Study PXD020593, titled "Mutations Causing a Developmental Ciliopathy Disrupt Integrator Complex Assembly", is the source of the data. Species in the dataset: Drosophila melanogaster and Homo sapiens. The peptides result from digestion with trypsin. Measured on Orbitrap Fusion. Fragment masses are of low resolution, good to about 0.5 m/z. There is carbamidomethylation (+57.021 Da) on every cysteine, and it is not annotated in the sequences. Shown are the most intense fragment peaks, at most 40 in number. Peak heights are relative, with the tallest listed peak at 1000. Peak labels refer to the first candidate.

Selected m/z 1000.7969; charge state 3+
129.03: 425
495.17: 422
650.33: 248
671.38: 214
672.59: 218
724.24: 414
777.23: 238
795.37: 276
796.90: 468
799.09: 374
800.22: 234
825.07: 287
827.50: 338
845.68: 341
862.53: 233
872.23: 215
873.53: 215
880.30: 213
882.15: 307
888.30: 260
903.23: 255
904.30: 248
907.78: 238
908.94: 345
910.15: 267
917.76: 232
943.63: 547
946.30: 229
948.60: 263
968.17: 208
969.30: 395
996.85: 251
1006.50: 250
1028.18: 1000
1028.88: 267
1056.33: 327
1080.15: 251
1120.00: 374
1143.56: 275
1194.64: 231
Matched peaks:
| m/z | ion |
|---|---|
| 129.03 | y1-18 |
| 495.17 | y4 |
| 650.33 | y6-17 |
| 671.38 | b8-18 |
| 724.24 | y7 |
| 777.23 | y8-18 |
| 795.37 | y8 |
| 799.09 | b21-18^2+ or y19-18^2+ |
| 872.23 | y21^2+ |
| 882.15 | y9 |
| 946.30 | b11 |
| 969.30 | y10 |
| 1028.18 | y25^2+ |
| 1056.33 | y11 |
| 1143.56 | y12 |
Call: GSISSLGSGVTPTGGAGGGGGGVSSSSSAGGDYGQK (highly likely, 90%)
Chemical formula: C120H194N38O52
Calculated mass: 2999.3704 Da
Error: -0.5 ppm
Share of listed intensity explained: 43%
Cleavages seen: 9 of 35
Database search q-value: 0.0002
Protein: LP18708p (nocte, Q9W2U7)
Position in protein: 774-809
Precursor neutral mass: 2999.369 Da
Order not shown by the fragments: G1-T11, P12-G15, A16-S24, G30-D32, Y33-K36